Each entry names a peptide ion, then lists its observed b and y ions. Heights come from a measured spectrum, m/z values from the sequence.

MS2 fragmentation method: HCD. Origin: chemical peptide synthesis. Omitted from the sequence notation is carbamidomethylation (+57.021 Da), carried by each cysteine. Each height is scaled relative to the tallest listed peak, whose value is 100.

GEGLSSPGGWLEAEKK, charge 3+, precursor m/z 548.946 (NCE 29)
```
147.113: 4 [y1]
187.071: 29 [b2]
244.093: 20 [b3]
275.208: 7 [y2]
302.669: 1 [y5++]
357.177: 3 [b4]
359.211: 1 [y6++]
404.250: 2 [y3]
444.209: 1 [b5]
452.250: 1 [y7++]
475.287: 6 [y4]
480.761: 1 [y8++]
509.272: 2 [y9++]
557.798: 100 [y10++]
601.314: 28 [y11++]
604.330: 9 [y5]
644.830: 49 [y12++]
701.372: 7 [y13++]
717.414: 8 [y6]
729.883: 55 [y14++]
903.493: 2 [y7]
928.416: 1 [b10]
960.515: 3 [y8]
1017.536: 6 [y9]
1114.589: 18 [y10]
1201.621: 1 [y11]
1288.653: 2 [y12]
```

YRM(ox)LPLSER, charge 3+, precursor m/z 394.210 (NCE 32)
```
175.119: 88 [y1]
234.107: 29 [b3++]
290.649: 2 [b4++]
301.169: 6 [y5++]
304.162: 11 [y2]
320.172: 47 [b2]
339.176: 4 [b5++]
391.194: 100 [y3]
467.207: 64 [b3]
504.278: 63 [y4]
580.291: 50 [b4]
601.330: 68 [y5]
```

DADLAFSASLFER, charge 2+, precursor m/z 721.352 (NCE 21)
```
187.071: 7 [b2]
302.098: 39 [b3]
304.162: 8 [y2]
415.182: 30 [b4]
451.230: 35 [y3]
486.219: 53 [b5]
564.314: 10 [y4]
633.288: 15 [b6]
651.346: 32 [y5]
720.320: 10 [b7]
722.383: 96 [y6]
809.415: 72 [y7]
878.389: 9 [b9]
956.484: 100 [y8]
1027.521: 72 [y9]
```

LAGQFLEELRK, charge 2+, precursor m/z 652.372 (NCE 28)
```
147.113: 6 [y1]
185.128: 35 [b2]
242.150: 6 [b3]
303.214: 10 [y2]
370.208: 19 [b4]
394.237: 1 [y6++]
416.298: 14 [y3]
467.771: 9 [y7++]
517.277: 13 [b5]
531.801: 12 [y8++]
545.341: 21 [y4]
560.311: 100 [y9++]
579.319: 7 [b10++]
595.830: 59 [y10++]
630.361: 5 [b6]
674.383: 49 [y5]
759.404: 2 [b7]
787.467: 55 [y6]
888.446: 2 [b8]
934.536: 74 [y7]
1001.530: 1 [b9]
1062.594: 6 [y8]
1119.616: 40 [y9]
1157.631: 5 [b10]
1190.653: 9 [y10]
```

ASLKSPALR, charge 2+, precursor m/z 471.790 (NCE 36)
```
159.076: 6 [b2]
175.119: 20 [y1]
228.650: 1 [y4++]
288.203: 1 [y2]
336.214: 7 [y6++]
359.240: 7 [y3]
392.756: 1 [y7++]
436.272: 5 [y8++]
456.293: 54 [y4]
543.325: 100 [y5]
655.377: 1 [b7]
671.420: 52 [y6]
784.504: 14 [y7]
871.536: 2 [y8]
```

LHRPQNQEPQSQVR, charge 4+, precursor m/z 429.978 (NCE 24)
```
175.119: 5 [y1]
245.143: 3 [y4++]
251.150: 7 [b2]
274.187: 14 [y2]
335.174: 1 [b8+++]
357.698: 15 [y6++]
373.706: 9 [b6++]
402.246: 18 [y3]
407.251: 6 [b3]
410.211: 1 [b10+++]
437.736: 57 [b7++]
439.222: 2 [b11+++]
489.278: 81 [y4]
502.257: 100 [b8++]
550.783: 17 [b9++]
614.813: 6 [b10++]
617.337: 8 [y5]
632.363: 1 [b5]
714.389: 8 [y6]
746.406: 3 [b6]
1003.507: 4 [b8]
```

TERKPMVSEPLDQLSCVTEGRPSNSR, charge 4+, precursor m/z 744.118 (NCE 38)
```
175.119: 14 [y1]
231.098: 7 [b2]
262.151: 4 [y2]
306.677: 2 [b5++]
372.197: 2 [b6++]
376.194: 2 [y3]
387.199: 38 [b3]
387.204: 38 [y7++]
421.731: 7 [b7++]
465.247: 4 [b8++]
502.249: 12 [y9++]
515.294: 16 [b4]
529.769: 12 [b9++]
551.784: 9 [y10++]
560.279: 34 [y5]
578.295: 17 [b10++]
612.346: 6 [b5]
631.799: 17 [y11++]
634.837: 2 [b11++]
639.315: 11 [y17+++]
675.315: 95 [y12++]
692.350: 8 [b12++]
731.857: 54 [y13++]
743.387: 18 [b6]
756.380: 16 [b13++]
773.401: 11 [y7]
795.886: 84 [y14++]
842.455: 19 [b7]
853.400: 100 [y15++]
909.942: 33 [y16++]
929.487: 8 [b8]
958.468: 92 [y17++]
1003.492: 3 [y9]
1022.989: 3 [y18++]
1058.530: 41 [b9]
1066.505: 12 [y19++]
1383.694: 4 [b12]
```

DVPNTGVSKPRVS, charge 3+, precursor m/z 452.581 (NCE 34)
```
106.050: 8 [y1]
205.118: 1 [y2]
215.103: 23 [b2]
229.640: 6 [y4++]
293.687: 1 [y5++]
337.203: 4 [y6++]
361.219: 2 [y3]
386.737: 2 [y7++]
415.248: 9 [y8++]
458.272: 65 [y4]
465.772: 24 [y9++]
498.261: 1 [b10++]
522.793: 40 [y10++]
571.320: 100 [y11++]
586.367: 9 [y5]
625.846: 1 [b12++]
673.399: 36 [y6]
772.468: 7 [y7]
829.489: 18 [y8]
930.537: 19 [y9]
1044.580: 8 [y10]
```

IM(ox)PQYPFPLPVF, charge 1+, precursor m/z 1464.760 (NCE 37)
```
166.086: 2 [y1]
261.127: 59 [b2]
265.155: 15 [y2]
358.180: 9 [b3]
362.207: 100 [y3]
475.292: 9 [y4]
486.238: 28 [b4]
572.344: 13 [y5]
649.301: 4 [b5]
719.413: 4 [y6]
816.465: 4 [y7]
979.529: 1 [y8]
```

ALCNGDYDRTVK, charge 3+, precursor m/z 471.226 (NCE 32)
```
147.113: 41 [y1]
185.128: 25 [b2]
246.181: 5 [y2]
252.169: 2 [y4++]
309.682: 1 [y5++]
345.159: 5 [b3]
347.229: 4 [y3]
391.214: 15 [y6++]
448.727: 4 [y7++]
477.238: 25 [y8++]
503.330: 20 [y4]
534.259: 34 [y9++]
583.748: 2 [b10++]
614.275: 100 [y10++]
618.357: 12 [y5]
670.817: 9 [y11++]
781.420: 25 [y6]
896.447: 10 [y7]
953.469: 32 [y8]
1065.442: 2 [b9]
1067.512: 12 [y9]
```

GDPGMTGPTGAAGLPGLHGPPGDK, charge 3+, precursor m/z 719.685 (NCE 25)
```
147.113: 7 [y1]
173.056: 6 [b2]
270.108: 4 [b3]
319.161: 1 [y3]
327.130: 19 [b4]
354.177: 6 [y7++]
416.214: 2 [y4]
458.170: 55 [b5]
487.756: 44 [y10++]
513.267: 7 [y5]
544.298: 2 [y11++]
559.218: 38 [b6]
570.288: 19 [y6]
572.809: 5 [y12++]
608.328: 8 [y13++]
616.240: 21 [b7]
643.846: 2 [y14++]
672.357: 10 [y15++]
707.347: 13 [y7]
722.881: 4 [y16++]
771.407: 56 [y17++]
794.383: 2 [b18++]
799.918: 83 [y18++]
850.442: 100 [y19++]
915.962: 15 [y20++]
919.946: 3 [b21++]
944.473: 15 [y21++]
974.505: 45 [y10]
992.999: 9 [y22++]
1070.457: 4 [b13]
1087.589: 2 [y11]
1144.611: 8 [y12]
1183.541: 2 [b14]
1215.648: 4 [y13]
```

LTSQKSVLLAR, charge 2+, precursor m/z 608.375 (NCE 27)
```
175.119: 13 [y1]
215.139: 39 [b2]
359.240: 8 [y3]
430.230: 7 [b4]
472.324: 16 [y4]
501.309: 100 [y9++]
551.833: 53 [y10++]
571.393: 12 [y5]
658.425: 79 [y6]
786.520: 46 [y7]
914.578: 13 [y8]
```

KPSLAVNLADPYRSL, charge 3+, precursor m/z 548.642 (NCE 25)
```
132.102: 2 [y1]
219.134: 2 [y2]
226.155: 1 [b2]
249.158: 1 [b5++]
269.653: 1 [y4++]
298.692: 1 [b6++]
313.187: 1 [b3]
318.179: 69 [y5++]
355.713: 21 [b7++]
375.235: 2 [y3]
375.693: 23 [y6++]
411.211: 2 [y7++]
412.255: 36 [b8++]
426.271: 3 [b4]
447.774: 13 [b9++]
467.753: 2 [y8++]
497.308: 9 [b5]
505.287: 18 [b10++]
524.775: 1 [y9++]
538.298: 7 [y4]
553.814: 1 [b11++]
596.377: 17 [b6]
635.346: 100 [b12++]
635.351: 100 [y5]
710.420: 62 [b7]
713.396: 2 [b13++]
750.378: 74 [y6]
756.912: 2 [b14++]
821.415: 24 [y7]
823.504: 22 [b8]
894.541: 7 [b9]
934.499: 2 [y8]
1009.568: 9 [b10]
1048.542: 1 [y9]
```

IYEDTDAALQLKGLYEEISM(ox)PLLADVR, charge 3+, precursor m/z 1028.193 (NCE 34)
```
175.119: 11 [y1]
274.187: 100 [y2]
277.155: 32 [b2]
389.214: 8 [y3]
392.240: 5 [y7++]
406.197: 7 [b3]
460.251: 13 [y4]
465.758: 2 [y8++]
521.224: 4 [b4]
573.336: 13 [y5]
622.272: 3 [b5]
686.420: 5 [y6]
709.862: 1 [b13++]
737.299: 3 [b6]
783.472: 78 [y7]
808.336: 3 [b7]
879.373: 7 [b8]
912.457: 1 [b16++]
925.490: 4 [y16++]
930.508: 8 [y8]
982.032: 1 [y17++]
992.457: 3 [b9]
1017.540: 21 [y9]
1046.061: 1 [y18++]
1120.516: 3 [b10]
1130.624: 5 [y10]
1138.122: 1 [y20++]
1173.641: 1 [y21++]
1231.154: 1 [y22++]
1233.600: 2 [b11]
1259.666: 4 [y11]
1281.678: 1 [y23++]
1339.191: 1 [y24++]
1388.709: 4 [y12]
1418.716: 3 [b13]
1485.244: 1 [y26++]
1531.800: 2 [b14]
1551.772: 3 [y13]
1664.856: 1 [y14]
1721.878: 4 [y15]
1849.973: 1 [y16]
```